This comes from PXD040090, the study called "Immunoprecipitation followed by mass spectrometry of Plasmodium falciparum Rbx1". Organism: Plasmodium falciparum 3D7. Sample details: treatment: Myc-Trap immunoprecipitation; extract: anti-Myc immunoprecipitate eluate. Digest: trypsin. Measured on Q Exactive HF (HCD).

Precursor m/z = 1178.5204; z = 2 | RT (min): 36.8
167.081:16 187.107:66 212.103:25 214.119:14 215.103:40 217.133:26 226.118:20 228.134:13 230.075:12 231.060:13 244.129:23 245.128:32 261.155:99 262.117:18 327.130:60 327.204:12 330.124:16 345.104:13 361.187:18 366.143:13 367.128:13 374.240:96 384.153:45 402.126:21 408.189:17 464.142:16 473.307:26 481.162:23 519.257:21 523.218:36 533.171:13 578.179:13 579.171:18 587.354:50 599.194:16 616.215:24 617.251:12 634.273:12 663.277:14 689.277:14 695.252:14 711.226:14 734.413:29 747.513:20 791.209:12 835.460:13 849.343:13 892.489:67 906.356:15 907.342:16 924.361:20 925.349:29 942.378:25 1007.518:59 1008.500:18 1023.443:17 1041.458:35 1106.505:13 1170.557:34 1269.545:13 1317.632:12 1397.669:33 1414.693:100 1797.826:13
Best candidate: DVDDNGPNDPFYDGTFNVLNK
Chance of being right: 99%
Mods: none
Monoisotopic mass: 2355.0291 Da
Share of listed intensity explained: 69%
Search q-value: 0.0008
Protein: Exported protein 3 (PF3D7_1024800, Q8IJF6)
Measured neutral mass: 2355.026 Da
Stretches of unproven order: D1-V2, D4-N5, P7-D9, N20-K21
Peak assignments: y2 at 261.155; y3 at 374.240; y4 at 473.307; y5 at 587.354; y6 at 734.413; y7 at 835.460; y8 at 892.489; y9 at 1007.518; y10 at 1170.557; y11 at 1317.632; y12 at 1414.693; y16 at 1797.826; b2 at 215.103; b3 at 330.124; b6 at 616.215; y2-17 at 244.129; y12-17 at 1397.669; b6-17 at 599.194; b7-18 at 695.252; a2 at 187.107; int PN at 212.103; int NV at 214.119; int PF-28 at 217.133; int LN at 228.134; int DN at 230.075; int DD at 231.060; int PF at 245.128; int FN at 262.117; int PND at 327.130; int NVL at 327.204; int DDN at 345.104; int FNV at 361.187; int DDNG at 402.126; int PFY at 408.189; int DPFY at 523.218